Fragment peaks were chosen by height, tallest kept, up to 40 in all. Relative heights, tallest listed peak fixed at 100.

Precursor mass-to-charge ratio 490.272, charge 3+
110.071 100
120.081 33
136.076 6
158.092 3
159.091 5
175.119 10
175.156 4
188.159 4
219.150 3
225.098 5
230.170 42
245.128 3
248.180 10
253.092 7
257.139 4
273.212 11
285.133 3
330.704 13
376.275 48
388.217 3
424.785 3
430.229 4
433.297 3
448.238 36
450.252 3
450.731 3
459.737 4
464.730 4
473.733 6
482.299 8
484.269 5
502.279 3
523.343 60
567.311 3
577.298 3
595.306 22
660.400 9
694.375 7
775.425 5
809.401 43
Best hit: (+229.16)-W(+31.99)FVDHFK(+229.16)
Assignment confidence: 0.90
Mods: a TMT 6/10/11-plex tag on the N-terminus, dioxidation on W1 and a TMT 6/10/11-plex tag on K7
Theoretical neutral mass: 1467.7916 Da
Share of listed intensity explained: 85%
Observed mass: 1467.794 Da
Fragment matches:
- 110.071: Imm-H
- 120.081: Imm-F
- 159.091: Imm-W
- 225.098: int. DH-CO
- 230.170: whole tag
- 253.092: int. DH
- 257.139: int. HF-CO
- 285.133: int. HF
- 330.704: y3++
- 376.275: y1
- 388.217: y4++
- 448.238: b1
- 464.730: b5-H2O++
- 473.733: b5++
- 484.269: precursor-H2O+++
- 502.279: y6-H2O++
- 523.343: y2
- 567.311: a2
- 577.298: b2-H2O
- 595.306: b2
- 660.400: y3
- 694.375: b3
- 775.425: y4
- 809.401: b4

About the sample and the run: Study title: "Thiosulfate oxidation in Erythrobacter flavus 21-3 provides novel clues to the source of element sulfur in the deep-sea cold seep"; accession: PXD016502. The material is from Qipengyuania flava. Experimental condition: strain: 21-3; genome: CP032228; material: cells; genotype: wild type; medium: 2216E marine broth in artificial seawater. The peptides come from proteins digested with trypsin. MS2 spectra: HCD, acquired on Q Exactive Plus.